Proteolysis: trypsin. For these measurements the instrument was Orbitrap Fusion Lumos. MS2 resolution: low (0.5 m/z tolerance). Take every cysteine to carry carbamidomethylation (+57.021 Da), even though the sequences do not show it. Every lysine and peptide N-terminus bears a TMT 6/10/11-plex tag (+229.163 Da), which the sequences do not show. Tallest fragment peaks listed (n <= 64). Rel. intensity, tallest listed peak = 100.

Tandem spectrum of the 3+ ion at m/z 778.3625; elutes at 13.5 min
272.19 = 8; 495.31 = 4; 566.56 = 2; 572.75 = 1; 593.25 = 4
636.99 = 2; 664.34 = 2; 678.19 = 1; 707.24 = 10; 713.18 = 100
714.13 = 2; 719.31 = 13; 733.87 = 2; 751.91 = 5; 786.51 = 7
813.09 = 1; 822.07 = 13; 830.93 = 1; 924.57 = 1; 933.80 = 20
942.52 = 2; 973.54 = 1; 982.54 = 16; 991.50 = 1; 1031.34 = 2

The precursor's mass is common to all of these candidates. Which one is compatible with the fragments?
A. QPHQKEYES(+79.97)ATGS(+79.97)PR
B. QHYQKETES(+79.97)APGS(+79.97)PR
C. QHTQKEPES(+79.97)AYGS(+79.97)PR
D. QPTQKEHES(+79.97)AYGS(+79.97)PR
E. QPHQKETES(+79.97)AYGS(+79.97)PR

B: QHYQKETES(+79.97)APGS(+79.97)PR.

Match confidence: 90%
Other possibilities: QHYQKET(+79.97)ESAPGS(+79.97)PR [10%]
Peak labels (first sequence): 272.19 y2, 593.25 y5, 636.99 b6++, 664.34 y6, 751.91 b8++, 822.07 b10-H3PO4++, 982.54 b13-H3PO4++